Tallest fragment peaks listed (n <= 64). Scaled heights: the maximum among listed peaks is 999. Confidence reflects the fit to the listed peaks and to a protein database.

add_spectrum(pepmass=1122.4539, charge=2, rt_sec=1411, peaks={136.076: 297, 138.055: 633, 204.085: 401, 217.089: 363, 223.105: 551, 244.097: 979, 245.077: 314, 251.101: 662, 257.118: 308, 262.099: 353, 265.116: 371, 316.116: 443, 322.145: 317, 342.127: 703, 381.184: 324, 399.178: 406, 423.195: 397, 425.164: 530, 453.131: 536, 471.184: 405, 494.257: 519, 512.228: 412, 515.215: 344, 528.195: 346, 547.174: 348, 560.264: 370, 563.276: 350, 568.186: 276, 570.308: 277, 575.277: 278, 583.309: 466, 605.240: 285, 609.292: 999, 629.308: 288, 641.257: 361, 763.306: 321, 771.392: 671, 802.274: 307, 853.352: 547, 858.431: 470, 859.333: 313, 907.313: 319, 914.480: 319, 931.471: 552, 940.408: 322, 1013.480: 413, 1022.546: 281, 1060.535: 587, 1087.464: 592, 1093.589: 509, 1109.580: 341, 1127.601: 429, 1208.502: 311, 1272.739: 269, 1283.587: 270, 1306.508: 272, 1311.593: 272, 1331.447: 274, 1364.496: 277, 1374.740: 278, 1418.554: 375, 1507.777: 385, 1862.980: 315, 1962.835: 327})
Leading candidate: DEPLGPEDEDSFSNAESYEN (90%)
PTMs: none
Molecular formula: C93H130N22O43
Theoretical neutral mass: 2242.8662 Da
Mass error: +12.0 ppm
Matched intensity: 26%
Cleavages seen: 9 of 19
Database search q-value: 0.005
Protein: B-lymphocyte antigen CD19 (CD19, P15391)
Location: 444-463
Species: Homo sapiens
Residues whose order the peaks leave open: D1-E2, L4-G5, E7-D8, E9-S13, N14-A15, E16-S17, E19-N20
Fragment ions: immonium Y 136.076, a2 217.089, y2-18 244.097, b2 245.077, y2 262.099, b3 342.127, y3 425.164, internal-PLGPE 494.257, b5 512.228, b6 609.292, y5 641.257, b8 853.352, b13 1418.554

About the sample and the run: The sample was sourced from Homo sapiens. Sample conditions: run type: fraction series; strain: IHW09031; material: HLA-homozygous B lymphoblastoid cells; medium: RPMI with 15% fetal bovine serum and sodium pyruvate; extract: HLA-DQ-bound peptides (SPVL3 antibody affinity eluate); fraction: RP-HPLC fraction 20. Peptides analyzed as is, no protease digest. Which instrument? TripleTOF 5600.